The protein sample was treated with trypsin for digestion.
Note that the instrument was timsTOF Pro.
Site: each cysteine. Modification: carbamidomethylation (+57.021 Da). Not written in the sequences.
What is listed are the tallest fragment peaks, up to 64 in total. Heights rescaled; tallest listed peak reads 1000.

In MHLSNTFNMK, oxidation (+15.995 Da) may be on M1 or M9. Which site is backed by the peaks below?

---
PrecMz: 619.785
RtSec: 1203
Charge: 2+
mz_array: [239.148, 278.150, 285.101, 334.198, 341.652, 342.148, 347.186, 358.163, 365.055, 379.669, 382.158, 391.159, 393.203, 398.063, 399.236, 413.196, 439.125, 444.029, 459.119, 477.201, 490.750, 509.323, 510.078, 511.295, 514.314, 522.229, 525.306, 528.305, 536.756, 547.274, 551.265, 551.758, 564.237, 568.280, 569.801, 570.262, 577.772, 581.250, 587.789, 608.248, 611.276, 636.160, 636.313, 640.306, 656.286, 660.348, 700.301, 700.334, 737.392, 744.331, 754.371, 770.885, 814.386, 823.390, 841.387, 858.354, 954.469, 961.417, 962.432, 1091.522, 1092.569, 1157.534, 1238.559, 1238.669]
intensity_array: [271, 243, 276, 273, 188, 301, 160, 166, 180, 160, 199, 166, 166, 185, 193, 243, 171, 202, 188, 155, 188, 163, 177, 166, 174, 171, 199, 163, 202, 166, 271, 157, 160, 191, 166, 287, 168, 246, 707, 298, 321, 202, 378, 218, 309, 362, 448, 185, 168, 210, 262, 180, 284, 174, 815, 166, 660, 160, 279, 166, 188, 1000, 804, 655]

It is on M1, making the peptide M[Oxidation]HLSNTFNMK. There is a fit between b6+ at 700.301, y7+ at 841.387 and y8+ at 954.469 and M1, and none between b6+ at 700.301, y7+ at 841.387 and y8+ at 954.469 and M9.

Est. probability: 99%
Peaks accounted for:
- 278.150: y2+
- 285.101: b2+
- 341.652: b6-H2O++
- 342.148: b6-NH3++
- 522.229: y4-NH3+
- 581.250: b5-H2O+
- 611.276: precursor-NH3++
- 640.306: y5+
- 700.301: b6+
- 823.390: y7-H2O+
- 841.387: y7+
- 954.469: y8+
- 961.417: b8+
- 1091.522: y9+
- 1238.559: precursor+